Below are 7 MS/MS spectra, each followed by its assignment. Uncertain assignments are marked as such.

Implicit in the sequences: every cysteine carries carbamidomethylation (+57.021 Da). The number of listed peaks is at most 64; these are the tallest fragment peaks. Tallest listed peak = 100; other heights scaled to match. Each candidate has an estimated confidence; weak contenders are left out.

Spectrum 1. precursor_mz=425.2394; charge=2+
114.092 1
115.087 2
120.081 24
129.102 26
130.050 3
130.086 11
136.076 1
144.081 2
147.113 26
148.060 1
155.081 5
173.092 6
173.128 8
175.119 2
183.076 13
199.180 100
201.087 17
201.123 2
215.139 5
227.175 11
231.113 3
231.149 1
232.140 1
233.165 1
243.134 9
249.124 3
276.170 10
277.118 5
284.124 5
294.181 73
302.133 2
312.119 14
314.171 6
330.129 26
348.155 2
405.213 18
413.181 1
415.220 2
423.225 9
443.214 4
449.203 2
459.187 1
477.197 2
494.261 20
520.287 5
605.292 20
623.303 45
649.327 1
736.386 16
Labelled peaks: 147.113 = y1 | 294.181 = y2 | 423.225 = y3 | 494.261 = y4 | 623.303 = y5 | 736.386 = y6 | 227.175 = b2 | 129.102 = y1-H2O | 130.086 = y1-NH3 | 276.170 = y2-H2O | 405.213 = y3-H2O | 605.292 = y5-H2O | 199.180 = a2 | 173.092 = internal EA-CO | 183.076 = internal EA-H2O | 201.087 = internal EA | 215.139 = internal IE-CO | 243.134 = internal IE | 249.124 = internal EF-CO | 277.118 = internal EF | 312.119 = internal EAE-H2O | 314.171 = internal IEA | 330.129 = internal EAE | 348.155 = internal AEF | 443.214 = internal IEAE | 477.197 = internal EAEF | 120.081 = imm. F
Peptide call: LIEAEFK
Chance of being right: 0.98
Calculated monoisotopic mass: 848.4644 Da
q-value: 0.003

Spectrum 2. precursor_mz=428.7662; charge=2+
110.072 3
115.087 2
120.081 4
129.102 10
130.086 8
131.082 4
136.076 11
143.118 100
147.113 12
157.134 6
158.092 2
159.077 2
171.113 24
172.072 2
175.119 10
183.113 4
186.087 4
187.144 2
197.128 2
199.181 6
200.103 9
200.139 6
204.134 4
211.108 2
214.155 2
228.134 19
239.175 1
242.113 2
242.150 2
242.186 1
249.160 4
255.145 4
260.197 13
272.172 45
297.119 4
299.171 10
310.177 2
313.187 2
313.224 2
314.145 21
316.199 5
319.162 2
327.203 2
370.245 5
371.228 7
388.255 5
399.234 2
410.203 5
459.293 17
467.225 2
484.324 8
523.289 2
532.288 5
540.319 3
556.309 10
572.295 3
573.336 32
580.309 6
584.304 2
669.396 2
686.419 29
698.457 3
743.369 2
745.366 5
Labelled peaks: 147.113 = y1 | 260.197 = y2 | 388.255 = y3 | 459.293 = y4 | 573.336 = y5 | 686.419 = y6 | 171.113 = b2 | 129.102 = y1-H2O | 130.086 = y1-NH3 | 242.186 = y2-H2O | 370.245 = y3-H2O | 371.228 = y3-NH3 | 556.309 = y5-NH3 | 669.396 = y6-NH3 | 580.309 = b6-NH3 | 143.118 = a2 | 158.092 = internal NA-CO | 186.087 = internal NA | 200.103 = internal AQ | 200.139 = internal LN-CO | 214.155 = internal QI-CO | 228.134 = internal LN | 242.150 = internal QI | 299.171 = internal LNA | 313.187 = internal AQI | 314.145 = internal NAQ
Peptide call: GLLNAQIK
Chance of being right: 0.95
Calculated monoisotopic mass: 855.5178 Da
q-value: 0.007
Protein match: Cytochrome c oxidase subunit 6C (LOC118277136, A0A2H1VE38)

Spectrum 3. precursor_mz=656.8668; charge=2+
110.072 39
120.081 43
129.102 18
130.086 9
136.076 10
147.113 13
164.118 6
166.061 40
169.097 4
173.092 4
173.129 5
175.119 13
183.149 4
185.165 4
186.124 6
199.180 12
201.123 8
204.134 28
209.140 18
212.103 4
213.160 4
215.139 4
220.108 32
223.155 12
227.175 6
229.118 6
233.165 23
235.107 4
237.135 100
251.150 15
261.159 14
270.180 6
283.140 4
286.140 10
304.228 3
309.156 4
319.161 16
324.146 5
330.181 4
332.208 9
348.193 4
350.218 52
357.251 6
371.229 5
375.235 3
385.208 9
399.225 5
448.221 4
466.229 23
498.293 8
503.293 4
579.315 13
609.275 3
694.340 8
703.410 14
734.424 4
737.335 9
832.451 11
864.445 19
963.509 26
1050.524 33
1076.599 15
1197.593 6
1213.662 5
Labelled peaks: no ion series assigned
Peptide call: no confident match

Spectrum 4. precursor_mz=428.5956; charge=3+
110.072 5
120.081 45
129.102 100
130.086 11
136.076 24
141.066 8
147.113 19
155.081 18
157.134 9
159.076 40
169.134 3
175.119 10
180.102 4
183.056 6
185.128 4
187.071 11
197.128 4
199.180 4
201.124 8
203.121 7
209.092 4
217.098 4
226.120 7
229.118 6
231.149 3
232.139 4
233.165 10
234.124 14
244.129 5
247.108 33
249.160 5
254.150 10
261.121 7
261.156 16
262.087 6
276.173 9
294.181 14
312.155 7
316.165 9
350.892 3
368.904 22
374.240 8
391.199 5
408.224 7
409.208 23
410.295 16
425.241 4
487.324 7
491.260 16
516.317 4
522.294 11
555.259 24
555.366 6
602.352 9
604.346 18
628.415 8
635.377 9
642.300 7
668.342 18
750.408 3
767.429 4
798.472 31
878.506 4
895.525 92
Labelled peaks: no ion series assigned
Peptide call: no confident match

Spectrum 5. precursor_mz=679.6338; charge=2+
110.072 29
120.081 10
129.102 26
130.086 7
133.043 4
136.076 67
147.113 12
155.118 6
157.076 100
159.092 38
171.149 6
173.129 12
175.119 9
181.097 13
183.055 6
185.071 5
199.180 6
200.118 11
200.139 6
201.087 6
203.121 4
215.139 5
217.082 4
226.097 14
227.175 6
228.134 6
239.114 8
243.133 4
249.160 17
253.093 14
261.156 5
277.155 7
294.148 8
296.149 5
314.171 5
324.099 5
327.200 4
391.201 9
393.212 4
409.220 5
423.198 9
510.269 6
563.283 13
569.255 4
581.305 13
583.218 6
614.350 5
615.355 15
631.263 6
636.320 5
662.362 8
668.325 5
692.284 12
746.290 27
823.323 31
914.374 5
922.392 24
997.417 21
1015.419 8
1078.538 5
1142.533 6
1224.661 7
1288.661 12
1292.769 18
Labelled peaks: no ion series assigned
Peptide call: no confident match

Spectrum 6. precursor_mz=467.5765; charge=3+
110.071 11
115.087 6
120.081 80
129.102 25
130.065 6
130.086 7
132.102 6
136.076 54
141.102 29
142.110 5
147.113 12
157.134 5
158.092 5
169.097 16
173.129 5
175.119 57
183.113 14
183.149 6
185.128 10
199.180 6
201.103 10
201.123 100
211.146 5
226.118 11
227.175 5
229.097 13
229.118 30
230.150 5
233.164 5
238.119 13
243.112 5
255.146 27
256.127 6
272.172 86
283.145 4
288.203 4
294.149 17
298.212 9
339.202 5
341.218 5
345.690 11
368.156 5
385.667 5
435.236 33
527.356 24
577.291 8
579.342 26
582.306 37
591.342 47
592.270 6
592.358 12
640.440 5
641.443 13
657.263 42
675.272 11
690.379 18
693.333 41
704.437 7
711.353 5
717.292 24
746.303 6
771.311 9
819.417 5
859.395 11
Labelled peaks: no ion series assigned
Peptide call: unassigned

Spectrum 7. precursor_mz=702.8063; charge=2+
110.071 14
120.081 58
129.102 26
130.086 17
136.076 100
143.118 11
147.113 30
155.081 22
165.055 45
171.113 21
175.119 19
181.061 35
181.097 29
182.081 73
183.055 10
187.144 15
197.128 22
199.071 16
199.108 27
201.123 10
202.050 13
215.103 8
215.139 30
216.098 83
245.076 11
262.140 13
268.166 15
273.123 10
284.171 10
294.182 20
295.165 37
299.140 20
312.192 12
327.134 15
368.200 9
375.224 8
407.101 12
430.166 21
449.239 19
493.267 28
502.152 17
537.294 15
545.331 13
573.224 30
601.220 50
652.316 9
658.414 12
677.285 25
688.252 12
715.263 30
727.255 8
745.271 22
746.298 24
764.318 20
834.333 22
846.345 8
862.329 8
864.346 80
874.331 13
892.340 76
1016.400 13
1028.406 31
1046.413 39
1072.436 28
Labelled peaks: no ion series assigned
Peptide call: no peptide assigned

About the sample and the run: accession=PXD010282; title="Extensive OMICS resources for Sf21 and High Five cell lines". Organisms in this study: Spodoptera frugiperda and Trichoplusia ni. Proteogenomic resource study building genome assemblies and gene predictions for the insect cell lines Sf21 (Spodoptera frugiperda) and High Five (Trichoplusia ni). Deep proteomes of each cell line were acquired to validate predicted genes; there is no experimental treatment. Proteins were digested with trypsin. The software merged each recognised isotope cluster into one peak at charge 1.